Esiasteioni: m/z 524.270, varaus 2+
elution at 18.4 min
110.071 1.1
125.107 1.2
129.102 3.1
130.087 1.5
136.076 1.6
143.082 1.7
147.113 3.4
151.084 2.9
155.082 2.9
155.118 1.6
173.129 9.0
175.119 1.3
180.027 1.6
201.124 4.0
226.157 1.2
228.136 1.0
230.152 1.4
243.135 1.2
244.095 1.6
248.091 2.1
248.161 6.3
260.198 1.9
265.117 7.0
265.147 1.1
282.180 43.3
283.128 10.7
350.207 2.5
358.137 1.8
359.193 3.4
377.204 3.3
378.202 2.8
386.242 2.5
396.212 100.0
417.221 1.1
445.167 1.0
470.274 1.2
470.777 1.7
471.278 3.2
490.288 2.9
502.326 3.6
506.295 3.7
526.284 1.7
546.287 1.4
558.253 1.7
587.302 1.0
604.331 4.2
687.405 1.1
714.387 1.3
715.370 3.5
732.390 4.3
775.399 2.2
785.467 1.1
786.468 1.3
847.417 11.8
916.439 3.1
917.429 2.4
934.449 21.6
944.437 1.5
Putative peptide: LSDQNLETK, 99%
Modified residues: none
Chemical formula: C43H74N12O18
Monoisotopic mass: 1046.5244 Da
Matched intensity: 30%
Bonds covered: 8 of 8
Protein: Eukaryotic translation initiation factor 4G1, isoform B (eIF4G1, A8DZ29)
Protein positions: 1381-1389
Protein's organism: Drosophila melanogaster
Peak annotations:
m/z 147.11: y1
m/z 248.16: y2
m/z 377.20: y3
m/z 490.29: y4
m/z 604.33: y5
m/z 732.39: y6
m/z 847.42: y7
m/z 934.45: y8
m/z 201.12: b2
m/z 558.25: b5
m/z 129.10: y1-H2O
m/z 130.09: y1-NH3
m/z 230.15: y2-H2O
m/z 359.19: y3-H2O
m/z 587.30: y5-NH3
m/z 715.37: y6-NH3
m/z 916.44: y8-H2O
m/z 917.43: y8-NH3
m/z 173.13: a2
m/z 358.14: int DQN
m/z 445.17: int SDQN

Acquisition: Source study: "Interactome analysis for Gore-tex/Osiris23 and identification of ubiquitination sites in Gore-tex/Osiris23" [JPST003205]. Source species: Drosophila melanogaster. Proteins were digested with trypsin.